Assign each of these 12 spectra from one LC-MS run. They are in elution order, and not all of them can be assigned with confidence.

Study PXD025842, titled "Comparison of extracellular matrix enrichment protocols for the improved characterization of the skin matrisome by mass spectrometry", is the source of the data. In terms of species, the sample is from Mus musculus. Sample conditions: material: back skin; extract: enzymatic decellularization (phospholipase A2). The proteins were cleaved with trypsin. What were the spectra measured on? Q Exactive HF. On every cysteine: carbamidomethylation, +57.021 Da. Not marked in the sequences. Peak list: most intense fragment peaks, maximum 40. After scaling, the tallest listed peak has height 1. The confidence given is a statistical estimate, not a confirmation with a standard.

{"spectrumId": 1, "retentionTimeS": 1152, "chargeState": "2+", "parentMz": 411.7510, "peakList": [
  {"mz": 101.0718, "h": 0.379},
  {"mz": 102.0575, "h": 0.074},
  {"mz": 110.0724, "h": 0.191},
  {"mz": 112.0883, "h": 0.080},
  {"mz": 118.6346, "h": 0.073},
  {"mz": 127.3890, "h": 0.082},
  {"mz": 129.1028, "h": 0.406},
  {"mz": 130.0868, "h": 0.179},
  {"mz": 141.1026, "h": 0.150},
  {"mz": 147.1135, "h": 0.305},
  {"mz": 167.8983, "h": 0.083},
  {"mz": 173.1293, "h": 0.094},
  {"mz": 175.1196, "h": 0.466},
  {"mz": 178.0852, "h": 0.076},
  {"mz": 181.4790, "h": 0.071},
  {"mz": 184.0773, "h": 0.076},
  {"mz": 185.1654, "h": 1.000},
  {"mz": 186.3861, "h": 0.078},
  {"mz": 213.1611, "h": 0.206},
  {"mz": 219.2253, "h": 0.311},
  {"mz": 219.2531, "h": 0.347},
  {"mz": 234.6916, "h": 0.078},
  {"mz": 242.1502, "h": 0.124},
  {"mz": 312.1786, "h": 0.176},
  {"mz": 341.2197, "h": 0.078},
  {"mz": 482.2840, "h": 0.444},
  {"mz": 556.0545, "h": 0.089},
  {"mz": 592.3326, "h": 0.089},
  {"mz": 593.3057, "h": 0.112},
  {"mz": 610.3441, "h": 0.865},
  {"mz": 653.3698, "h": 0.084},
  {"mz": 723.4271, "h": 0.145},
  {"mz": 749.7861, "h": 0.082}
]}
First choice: VLQAVHR [99%]
Elemental formula: C36H63N13O9
Precursor mass error: +0.3 ppm
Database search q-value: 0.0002
Source protein: Reticulon-2 (Rtn2, O70622)
Measured neutral mass: 821.487 Da
Residues the ladder does not order: A4-V5
Peak labels:
  185.1654 a2
  610.3441 y5
  175.1196 y1
  482.2840 y4
  101.0718 imm Q
  213.1611 b2
  110.0724 imm H
  312.1786 y2
  723.4271 y6
  242.1502 LQ internal
  112.0883 imm R-NH3
  341.2197 b3

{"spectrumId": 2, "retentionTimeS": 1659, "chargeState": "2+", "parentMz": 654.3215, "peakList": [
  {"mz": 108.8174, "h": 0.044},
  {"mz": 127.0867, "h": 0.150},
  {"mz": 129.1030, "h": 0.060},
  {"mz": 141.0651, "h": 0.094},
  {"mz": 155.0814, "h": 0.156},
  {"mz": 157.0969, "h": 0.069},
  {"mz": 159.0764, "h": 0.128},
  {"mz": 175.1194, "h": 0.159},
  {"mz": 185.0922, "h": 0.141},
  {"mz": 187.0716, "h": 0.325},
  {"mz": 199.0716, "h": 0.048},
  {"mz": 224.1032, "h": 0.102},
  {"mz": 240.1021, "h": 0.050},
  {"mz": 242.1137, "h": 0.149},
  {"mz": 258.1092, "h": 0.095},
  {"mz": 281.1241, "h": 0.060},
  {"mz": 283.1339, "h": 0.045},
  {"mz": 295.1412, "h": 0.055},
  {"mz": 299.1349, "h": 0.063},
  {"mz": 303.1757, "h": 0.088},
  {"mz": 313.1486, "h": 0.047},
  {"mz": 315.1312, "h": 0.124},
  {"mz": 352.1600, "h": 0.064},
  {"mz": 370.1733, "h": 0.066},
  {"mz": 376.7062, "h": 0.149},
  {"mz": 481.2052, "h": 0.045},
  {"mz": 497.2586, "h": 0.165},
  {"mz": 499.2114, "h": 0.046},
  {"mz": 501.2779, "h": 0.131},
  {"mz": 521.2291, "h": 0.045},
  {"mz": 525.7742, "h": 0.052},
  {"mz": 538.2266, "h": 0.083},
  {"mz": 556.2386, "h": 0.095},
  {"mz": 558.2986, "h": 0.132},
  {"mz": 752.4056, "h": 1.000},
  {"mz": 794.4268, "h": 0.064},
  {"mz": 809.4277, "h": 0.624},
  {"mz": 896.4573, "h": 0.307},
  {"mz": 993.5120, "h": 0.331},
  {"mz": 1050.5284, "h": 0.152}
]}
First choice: GEAGPSGPPGPTGAR [99%]
Elemental formula: C54H86N18O20
Precursor mass error: +1.4 ppm
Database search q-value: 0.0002
Source protein: Collagen alpha-1(I) chain (Col1a1, P11087)
Measured neutral mass: 1306.628 Da
Residues the ladder does not order: G1-E2, P11-T12, G13-A14
Peak labels:
  752.4056 y8
  809.4277 y9
  993.5120 y11
  187.0716 b2
  896.4573 y10
  497.2586 y11++
  175.1194 y1
  155.0814 GP internal
  1050.5284 y12
  127.0867 GP-CO internal
  242.1137 GPS internal
  376.7062 y8++
  185.0922 PS internal
  558.2986 y6
  501.2779 y5
  159.0764 a2
  315.1312 b4
  224.1032 GPS-H2O internal
  258.1092 b3
  556.2386 b7
  303.1757 y3
  538.2266 b7-H2O
  157.0969 PS-CO internal
  299.1349 GPSG internal
  525.7742 y12++
  240.1021 b3-H2O
  313.1486 AGPS internal
  499.2114 b6
  481.2052 b6-H2O

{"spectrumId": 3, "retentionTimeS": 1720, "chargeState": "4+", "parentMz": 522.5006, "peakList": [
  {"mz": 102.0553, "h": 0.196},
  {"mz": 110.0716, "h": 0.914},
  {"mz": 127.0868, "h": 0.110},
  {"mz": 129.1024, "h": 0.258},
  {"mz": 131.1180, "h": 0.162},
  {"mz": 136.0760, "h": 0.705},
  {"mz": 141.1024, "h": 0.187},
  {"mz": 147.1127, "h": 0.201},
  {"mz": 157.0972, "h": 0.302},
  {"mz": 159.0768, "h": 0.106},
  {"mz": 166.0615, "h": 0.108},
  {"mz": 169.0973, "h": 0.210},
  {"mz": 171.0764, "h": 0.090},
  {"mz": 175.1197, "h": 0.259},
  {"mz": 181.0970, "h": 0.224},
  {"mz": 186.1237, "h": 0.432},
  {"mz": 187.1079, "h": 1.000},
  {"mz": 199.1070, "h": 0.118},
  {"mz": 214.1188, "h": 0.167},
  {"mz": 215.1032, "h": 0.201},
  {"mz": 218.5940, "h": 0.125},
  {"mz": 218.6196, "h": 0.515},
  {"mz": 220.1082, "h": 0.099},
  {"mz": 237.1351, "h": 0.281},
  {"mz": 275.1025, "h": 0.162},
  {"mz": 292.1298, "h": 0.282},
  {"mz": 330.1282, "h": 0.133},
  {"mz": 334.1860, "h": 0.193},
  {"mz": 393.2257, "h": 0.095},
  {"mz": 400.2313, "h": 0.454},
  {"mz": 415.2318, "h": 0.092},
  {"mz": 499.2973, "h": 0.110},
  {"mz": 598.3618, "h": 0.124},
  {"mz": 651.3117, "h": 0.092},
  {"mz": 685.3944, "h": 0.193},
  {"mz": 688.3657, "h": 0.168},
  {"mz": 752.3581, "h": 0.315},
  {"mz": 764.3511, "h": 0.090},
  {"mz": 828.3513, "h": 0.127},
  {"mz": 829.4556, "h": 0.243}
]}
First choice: SPVHPESSEGEEHSVVPQR [90%]
Elemental formula: C87H135N27O33
Precursor mass error: +0.8 ppm
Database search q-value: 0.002
Source protein: Filaggrin-2 (Flg2, Q2VIS4)
Measured neutral mass: 2085.973 Da
Residues the ladder does not order: S1-H13, P17-Q18
Peak labels:
  110.0716 imm H
  400.2313 y3
  157.0972 a2
  175.1197 y1
  102.0553 imm E
  334.1860 PVH internal
  685.3944 y6
  598.3618 y5
  499.2973 y4

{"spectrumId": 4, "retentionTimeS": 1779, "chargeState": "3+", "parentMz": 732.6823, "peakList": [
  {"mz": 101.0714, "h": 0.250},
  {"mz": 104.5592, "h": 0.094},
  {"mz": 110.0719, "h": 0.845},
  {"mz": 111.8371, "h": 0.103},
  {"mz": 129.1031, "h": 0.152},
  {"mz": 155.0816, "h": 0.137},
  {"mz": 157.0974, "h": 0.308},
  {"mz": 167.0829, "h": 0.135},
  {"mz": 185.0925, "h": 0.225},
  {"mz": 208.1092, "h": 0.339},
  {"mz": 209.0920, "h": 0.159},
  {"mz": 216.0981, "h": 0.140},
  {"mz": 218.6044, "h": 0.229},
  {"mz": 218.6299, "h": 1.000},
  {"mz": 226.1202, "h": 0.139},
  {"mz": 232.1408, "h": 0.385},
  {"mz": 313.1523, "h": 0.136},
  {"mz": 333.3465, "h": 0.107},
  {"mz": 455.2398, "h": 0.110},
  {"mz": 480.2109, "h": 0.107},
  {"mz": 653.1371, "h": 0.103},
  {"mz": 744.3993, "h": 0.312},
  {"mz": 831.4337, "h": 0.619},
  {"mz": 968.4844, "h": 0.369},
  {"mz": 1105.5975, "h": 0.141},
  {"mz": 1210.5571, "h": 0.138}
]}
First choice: QPSPSQSSDSQVHSGVQVEGR [90%]
Elemental formula: C88H142N30O36
Precursor mass error: +2.2 ppm
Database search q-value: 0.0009
Measured neutral mass: 2195.025 Da
Residues the ladder does not order: Q1-P2, P4-V12, G15-E19, G20-R21
Peak labels:
  110.0719 imm H
  831.4337 y8
  232.1408 y2
  968.4844 y9
  208.1092 b2-H2O
  744.3993 y7
  157.0974 GV internal
  101.0714 a1
  185.0925 PS internal
  209.0920 b2-NH3
  129.1031 GV-CO internal
  216.0981 SQ internal
  226.1202 b2
  1210.5571 b12-H2O
  313.1523 b3
  167.0829 PS-H2O internal
  480.2109 b5-NH3

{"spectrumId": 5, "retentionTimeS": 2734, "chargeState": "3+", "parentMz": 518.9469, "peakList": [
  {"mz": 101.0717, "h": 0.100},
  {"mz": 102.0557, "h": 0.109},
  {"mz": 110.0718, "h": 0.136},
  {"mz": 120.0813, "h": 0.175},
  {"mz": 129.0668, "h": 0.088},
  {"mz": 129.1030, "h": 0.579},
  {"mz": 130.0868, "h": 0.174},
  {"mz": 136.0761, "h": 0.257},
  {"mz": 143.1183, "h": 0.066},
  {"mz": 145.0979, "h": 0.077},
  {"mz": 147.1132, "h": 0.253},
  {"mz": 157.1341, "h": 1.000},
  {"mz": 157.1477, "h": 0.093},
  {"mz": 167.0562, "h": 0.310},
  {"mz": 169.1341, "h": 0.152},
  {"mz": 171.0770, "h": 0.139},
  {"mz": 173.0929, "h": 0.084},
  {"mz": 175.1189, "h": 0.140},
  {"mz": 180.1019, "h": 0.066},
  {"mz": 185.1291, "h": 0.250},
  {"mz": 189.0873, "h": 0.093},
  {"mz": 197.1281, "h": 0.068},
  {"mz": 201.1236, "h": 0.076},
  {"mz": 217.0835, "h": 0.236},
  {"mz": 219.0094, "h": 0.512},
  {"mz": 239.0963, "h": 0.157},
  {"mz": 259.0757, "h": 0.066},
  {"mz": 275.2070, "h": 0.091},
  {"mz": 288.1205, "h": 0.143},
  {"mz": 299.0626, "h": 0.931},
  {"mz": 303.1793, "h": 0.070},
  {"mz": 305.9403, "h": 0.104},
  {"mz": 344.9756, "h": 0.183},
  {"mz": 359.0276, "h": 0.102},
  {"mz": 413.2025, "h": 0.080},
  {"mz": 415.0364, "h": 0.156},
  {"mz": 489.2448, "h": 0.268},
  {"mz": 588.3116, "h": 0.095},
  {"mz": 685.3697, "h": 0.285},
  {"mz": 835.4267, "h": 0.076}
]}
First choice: TDQGIKNLPVGEAGR [90%]
Elemental formula: C65H111N21O23
Precursor mass error: +1.7 ppm
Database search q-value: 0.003
Source protein: Catalase (Cat, P24270)
Measured neutral mass: 1553.819 Da
Residues the ladder does not order: T1-D2, Q3-L8, G11-E12, A13-G14
Peak labels:
  685.3697 y7
  489.2448 y5
  217.0835 b2
  175.1189 y1
  102.0557 imm E
  101.0717 imm Q
  588.3116 y6
  189.0873 a2
  303.1793 y3

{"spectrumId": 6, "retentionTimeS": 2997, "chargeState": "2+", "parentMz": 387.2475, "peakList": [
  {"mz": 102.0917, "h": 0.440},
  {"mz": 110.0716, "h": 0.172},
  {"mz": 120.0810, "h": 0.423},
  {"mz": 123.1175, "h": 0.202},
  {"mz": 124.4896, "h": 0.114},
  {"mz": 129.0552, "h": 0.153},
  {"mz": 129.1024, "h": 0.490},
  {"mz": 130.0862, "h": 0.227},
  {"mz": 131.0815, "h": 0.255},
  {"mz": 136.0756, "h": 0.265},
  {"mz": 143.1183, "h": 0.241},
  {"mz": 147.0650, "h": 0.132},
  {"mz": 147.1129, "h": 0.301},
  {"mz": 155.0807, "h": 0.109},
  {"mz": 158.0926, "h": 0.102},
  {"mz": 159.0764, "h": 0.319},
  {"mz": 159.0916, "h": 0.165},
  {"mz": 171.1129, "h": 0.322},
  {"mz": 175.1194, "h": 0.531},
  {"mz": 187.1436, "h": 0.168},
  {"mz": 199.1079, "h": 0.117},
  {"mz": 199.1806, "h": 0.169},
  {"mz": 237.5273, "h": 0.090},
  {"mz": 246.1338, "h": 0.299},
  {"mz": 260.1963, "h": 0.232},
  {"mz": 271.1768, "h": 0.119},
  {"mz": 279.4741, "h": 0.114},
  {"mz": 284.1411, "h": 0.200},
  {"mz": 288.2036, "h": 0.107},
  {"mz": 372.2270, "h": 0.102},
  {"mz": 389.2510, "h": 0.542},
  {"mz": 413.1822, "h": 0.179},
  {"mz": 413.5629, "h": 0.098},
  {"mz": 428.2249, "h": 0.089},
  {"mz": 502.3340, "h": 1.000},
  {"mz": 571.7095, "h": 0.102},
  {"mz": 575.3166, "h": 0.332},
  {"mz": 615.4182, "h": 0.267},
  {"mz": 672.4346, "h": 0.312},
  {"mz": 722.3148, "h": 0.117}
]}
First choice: TGIITLR [75%] or TGLLTLR [20%]
Measured neutral mass: 772.480 Da
Peak labels for the leading candidate:
  502.3340 y4
  389.2510 y3
  175.1194 y1
  159.0764 b2
  672.4346 y6
  615.4182 y5
  131.0815 a2
  271.1768 y2-NH3
  288.2036 y2
  158.0926 y1-NH3
  372.2270 y3-NH3

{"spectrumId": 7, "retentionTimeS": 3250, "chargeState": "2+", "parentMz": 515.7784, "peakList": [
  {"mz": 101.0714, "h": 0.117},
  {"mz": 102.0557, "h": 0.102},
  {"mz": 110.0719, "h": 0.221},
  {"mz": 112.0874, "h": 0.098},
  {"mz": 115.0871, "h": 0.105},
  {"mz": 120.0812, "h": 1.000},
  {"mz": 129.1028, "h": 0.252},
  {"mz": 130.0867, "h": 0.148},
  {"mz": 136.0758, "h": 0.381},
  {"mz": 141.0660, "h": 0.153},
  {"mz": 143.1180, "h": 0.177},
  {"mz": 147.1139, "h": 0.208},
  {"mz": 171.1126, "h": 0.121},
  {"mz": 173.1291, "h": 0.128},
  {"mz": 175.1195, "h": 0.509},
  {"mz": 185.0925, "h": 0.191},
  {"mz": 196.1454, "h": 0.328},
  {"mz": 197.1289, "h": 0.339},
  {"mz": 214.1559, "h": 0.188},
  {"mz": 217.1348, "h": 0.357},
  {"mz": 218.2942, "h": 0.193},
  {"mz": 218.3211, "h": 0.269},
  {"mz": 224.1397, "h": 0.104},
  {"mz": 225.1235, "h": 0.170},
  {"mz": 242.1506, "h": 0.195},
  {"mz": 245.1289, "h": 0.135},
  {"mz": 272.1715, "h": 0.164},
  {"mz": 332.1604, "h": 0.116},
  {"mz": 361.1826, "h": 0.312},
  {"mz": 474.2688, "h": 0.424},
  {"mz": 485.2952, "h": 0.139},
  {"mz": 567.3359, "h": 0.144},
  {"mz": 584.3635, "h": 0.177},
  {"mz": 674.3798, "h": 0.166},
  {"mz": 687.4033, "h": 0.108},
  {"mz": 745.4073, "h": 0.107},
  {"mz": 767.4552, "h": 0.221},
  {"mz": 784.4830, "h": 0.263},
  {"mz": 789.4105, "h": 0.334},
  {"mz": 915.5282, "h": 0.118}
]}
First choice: QLDSIIGER [75%] or QLDSLLGER [25%]
Measured neutral mass: 1029.542 Da
Peak labels for the leading candidate:
  175.1195 y1
  474.2688 y4
  789.4105 y7
  361.1826 y3
  242.1506 b2
  214.1559 a2
  225.1235 b2-NH3
  674.3798 y6
  101.0714 a1
  224.1397 b2-H2O
  102.0557 imm E
  112.0874 imm R-NH3

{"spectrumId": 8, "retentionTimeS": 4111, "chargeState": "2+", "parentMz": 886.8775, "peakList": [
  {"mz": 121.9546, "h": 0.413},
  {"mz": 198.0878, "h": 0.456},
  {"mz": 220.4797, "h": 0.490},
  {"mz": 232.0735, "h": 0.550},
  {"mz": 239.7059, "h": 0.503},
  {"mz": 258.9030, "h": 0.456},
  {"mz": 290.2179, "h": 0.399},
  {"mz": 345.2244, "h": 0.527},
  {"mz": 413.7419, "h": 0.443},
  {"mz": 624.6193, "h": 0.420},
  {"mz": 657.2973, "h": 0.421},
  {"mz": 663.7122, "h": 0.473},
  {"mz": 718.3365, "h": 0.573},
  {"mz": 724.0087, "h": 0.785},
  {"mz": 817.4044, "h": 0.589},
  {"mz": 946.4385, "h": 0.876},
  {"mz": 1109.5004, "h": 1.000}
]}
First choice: ACGPDYYEVEEDGIR [90%]
Elemental formula: C75H109N19O29S
Precursor mass error: +2.5 ppm
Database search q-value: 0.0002
Source protein: Epidermal growth factor receptor (Egfr, Q01279)
Measured neutral mass: 1771.740 Da
Residues the ladder does not order: A1-C2, G3-Y6, E10-D12, G13-R15
Peak labels:
  1109.5004 y9
  946.4385 y8
  817.4044 y7
  718.3365 y6
  232.0735 b2
  345.2244 y3

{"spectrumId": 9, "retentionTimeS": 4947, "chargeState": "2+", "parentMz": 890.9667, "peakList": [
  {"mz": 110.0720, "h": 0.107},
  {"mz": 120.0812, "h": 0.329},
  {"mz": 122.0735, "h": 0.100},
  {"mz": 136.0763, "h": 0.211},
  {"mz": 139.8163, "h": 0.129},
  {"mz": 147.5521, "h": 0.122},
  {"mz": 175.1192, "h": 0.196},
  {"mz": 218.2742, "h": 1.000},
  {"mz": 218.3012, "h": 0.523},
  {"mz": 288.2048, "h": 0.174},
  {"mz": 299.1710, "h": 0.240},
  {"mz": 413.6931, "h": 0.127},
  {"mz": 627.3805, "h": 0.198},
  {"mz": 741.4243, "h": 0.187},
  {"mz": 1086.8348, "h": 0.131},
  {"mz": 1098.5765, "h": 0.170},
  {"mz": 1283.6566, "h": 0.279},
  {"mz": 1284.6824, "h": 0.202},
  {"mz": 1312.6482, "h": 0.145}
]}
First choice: ALNAQGQDLENPLELR [90%]
Elemental formula: C75H125N23O27
Precursor mass error: +4.1 ppm
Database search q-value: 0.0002
Measured neutral mass: 1779.919 Da
Residues the ladder does not order: A1-N3, A4-Q5, G6-Q7, D8-E10, P12-E14
Peak labels:
  1283.6566 y11
  299.1710 b3
  627.3805 y5
  175.1192 y1
  741.4243 y6
  288.2048 y2
  1098.5765 y9

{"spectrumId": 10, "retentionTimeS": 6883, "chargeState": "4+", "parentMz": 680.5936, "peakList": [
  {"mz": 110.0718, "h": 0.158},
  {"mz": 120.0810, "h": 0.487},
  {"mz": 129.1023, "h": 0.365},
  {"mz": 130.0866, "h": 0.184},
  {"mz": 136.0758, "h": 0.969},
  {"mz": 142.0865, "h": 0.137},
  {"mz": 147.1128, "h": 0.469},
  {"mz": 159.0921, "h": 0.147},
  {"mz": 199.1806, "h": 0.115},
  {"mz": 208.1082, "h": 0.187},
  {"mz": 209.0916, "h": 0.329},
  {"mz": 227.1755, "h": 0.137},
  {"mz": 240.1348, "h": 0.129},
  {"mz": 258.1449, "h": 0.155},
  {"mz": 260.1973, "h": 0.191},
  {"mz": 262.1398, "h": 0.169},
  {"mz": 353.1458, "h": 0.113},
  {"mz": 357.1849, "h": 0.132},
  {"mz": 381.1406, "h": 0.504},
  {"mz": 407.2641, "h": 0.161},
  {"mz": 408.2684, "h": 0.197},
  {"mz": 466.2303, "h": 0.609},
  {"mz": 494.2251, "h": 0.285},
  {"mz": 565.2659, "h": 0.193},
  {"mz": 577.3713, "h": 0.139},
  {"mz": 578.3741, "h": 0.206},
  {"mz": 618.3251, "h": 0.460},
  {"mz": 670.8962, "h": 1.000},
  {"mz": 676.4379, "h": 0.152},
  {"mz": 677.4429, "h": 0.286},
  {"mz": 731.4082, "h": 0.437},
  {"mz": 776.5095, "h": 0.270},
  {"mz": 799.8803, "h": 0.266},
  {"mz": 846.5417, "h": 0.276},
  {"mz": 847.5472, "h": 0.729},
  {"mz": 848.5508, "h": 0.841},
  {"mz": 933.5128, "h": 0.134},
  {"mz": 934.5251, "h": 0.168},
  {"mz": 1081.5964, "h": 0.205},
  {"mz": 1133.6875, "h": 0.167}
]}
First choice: AEAHFSLVHYAGTVDYNIIGWLDK [60%]
Measured neutral mass: 2718.345 Da
Peak labels:
  136.0758 imm Y
  120.0810 imm F
  147.1128 y1
  618.3251 y5
  731.4082 y6
  129.1023 y1-H2O
  799.8803 b15++
  130.0866 y1-NH3
  262.1398 y2
  110.0718 imm H
  258.1449 GTV internal
  159.0921 imm W
  240.1348 GTV-H2O internal

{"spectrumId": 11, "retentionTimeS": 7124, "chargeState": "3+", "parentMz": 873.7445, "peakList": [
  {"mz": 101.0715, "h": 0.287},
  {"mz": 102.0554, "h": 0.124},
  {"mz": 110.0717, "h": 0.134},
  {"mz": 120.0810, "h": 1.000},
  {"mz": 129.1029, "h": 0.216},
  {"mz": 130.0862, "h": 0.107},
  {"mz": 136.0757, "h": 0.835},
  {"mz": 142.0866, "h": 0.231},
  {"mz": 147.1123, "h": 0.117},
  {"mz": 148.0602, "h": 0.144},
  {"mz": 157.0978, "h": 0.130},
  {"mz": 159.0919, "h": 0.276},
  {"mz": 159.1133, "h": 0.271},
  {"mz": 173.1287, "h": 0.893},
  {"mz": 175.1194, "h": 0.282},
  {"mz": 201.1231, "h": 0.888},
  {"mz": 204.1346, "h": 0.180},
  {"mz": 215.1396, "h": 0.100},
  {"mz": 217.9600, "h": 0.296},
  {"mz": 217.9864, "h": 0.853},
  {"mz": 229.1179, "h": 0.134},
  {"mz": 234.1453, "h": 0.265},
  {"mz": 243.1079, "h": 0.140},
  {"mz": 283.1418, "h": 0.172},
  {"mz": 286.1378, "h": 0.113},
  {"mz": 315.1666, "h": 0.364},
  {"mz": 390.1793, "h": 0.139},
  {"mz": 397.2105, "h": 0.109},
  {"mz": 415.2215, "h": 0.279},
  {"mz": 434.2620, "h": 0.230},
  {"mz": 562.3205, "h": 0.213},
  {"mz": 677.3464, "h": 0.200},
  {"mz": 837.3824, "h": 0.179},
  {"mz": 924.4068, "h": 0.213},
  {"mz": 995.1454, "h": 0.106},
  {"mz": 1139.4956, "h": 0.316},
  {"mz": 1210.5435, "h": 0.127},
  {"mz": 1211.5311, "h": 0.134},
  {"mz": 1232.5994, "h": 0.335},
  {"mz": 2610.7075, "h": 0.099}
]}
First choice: SIVDITEVFNQYASQSCDGASLSK [90%]
Elemental formula: C111H175N29O42S
Precursor mass error: -2.0 ppm
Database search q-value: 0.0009
Source protein: Trichohyalin (Tchh, A0A0B4J1F9)
Measured neutral mass: 2618.212 Da
Residues the ladder does not order: S1-I2, V3-D4, I5-Y12, S14-Q15, G19-A20, S21-L22
Peak labels:
  120.0810 imm F
  173.1287 a2
  201.1231 b2
  136.0757 imm Y
  1139.4956 y11
  101.0715 imm Q
  415.2215 b4
  234.1453 y2
  434.2620 y4
  129.1029 y1-H2O
  562.3205 y6
  924.4068 y9
  677.3464 y7
  837.3824 y8
  243.1079 NQ internal
  390.1793 FNQ internal
  229.1179 DI internal
  1210.5435 y12
  102.0554 imm E
  147.1123 y1
  397.2105 b4-H2O
  130.0862 y1-NH3
  215.1396 IT internal

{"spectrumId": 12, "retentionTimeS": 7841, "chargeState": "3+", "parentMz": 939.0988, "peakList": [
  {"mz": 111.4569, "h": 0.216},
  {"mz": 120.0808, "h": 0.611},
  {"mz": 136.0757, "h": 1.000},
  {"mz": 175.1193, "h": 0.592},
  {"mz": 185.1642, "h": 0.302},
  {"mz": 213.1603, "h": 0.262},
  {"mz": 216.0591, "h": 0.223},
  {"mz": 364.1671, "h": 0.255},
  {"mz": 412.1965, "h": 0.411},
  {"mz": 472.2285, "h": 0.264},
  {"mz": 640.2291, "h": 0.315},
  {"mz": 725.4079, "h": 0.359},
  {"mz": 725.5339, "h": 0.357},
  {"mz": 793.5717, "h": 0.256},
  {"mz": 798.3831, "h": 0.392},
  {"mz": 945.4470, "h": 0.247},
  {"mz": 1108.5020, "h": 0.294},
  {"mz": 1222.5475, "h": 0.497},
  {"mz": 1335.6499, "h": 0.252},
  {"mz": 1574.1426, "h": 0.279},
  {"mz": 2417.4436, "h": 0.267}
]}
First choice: EAEYM(+15.99)PWQAALSSLNYFTLM(+15.99)FDR [90%]
Elemental formula: C128H183N29O39S2
Precursor mass error: +2.7 ppm
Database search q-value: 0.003
Source protein: Aminopeptidase N (Anpep, P97449)
Measured neutral mass: 2814.275 Da
Residues the ladder does not order: E1-M5, P6-S13, T18-D22
Peak labels:
  136.0757 imm Y
  120.0808 imm F
  175.1193 y1
  1222.5475 y9
  412.1965 PWQ internal
  798.3831 y6
  640.2291 b5
  1108.5020 y8
  1335.6499 y10
  945.4470 y7